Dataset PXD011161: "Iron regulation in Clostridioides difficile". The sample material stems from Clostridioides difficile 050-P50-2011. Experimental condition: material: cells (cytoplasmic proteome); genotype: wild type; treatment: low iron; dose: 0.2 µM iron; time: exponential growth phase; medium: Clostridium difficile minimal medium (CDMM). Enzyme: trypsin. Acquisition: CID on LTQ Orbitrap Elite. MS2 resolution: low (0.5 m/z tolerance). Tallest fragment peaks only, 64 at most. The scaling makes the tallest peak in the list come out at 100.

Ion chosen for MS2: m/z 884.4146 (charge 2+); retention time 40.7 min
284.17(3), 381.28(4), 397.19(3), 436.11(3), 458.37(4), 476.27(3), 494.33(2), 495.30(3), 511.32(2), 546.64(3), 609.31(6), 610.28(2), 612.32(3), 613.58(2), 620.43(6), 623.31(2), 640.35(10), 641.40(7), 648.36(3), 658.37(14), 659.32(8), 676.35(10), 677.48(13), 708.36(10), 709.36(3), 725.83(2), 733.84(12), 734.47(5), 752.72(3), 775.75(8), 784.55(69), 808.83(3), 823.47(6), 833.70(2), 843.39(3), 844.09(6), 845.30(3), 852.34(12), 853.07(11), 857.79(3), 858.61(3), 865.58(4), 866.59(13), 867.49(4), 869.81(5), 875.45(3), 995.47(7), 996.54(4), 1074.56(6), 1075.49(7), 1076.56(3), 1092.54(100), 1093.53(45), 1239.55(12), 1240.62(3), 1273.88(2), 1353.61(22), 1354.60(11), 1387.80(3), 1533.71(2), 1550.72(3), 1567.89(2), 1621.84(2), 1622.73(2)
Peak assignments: 284.17 (b3-H2O), 381.28 (y3), 397.19 (b4-H2O), 495.30 (y4), 511.32 (b5-H2O), 609.31 (y5), 610.28 (y5 M+1), 620.43 (y11^2), 648.36 (a6), 658.37 (b6-H2O), 676.35 (b6), 677.48 (y12^2), 708.36 (y6), 709.36 (y6 M+1), 733.84 (y13^2), 784.55 (y14^2), 823.47 (y7), 875.45 (precursor-H2O^2), 995.47 (y9), 996.54 (y9 M+1), 1074.56 (y10-H2O), 1075.49 (y10-NH3), 1076.56 (y10-NH3 M+1), 1092.54 (y10), 1093.53 (y10 M+1), 1239.55 (y11), 1240.62 (y11 M+1), 1353.61 (y12), 1354.60 (y12 M+1), 1533.71 (b14-NH3), 1621.84 (b15), 1622.73 (b15 M+1)
Putative peptide: TVTINM[Oxidation]PN[Deamidated]GDVNNYAK (90%)
Monoisotopic mass: 1766.8145 Da
Precursor error: +0.1 ppm
Share of listed intensity explained: 73%
Cleavages seen: 12 of 15
Measured neutral mass: 1766.815 Da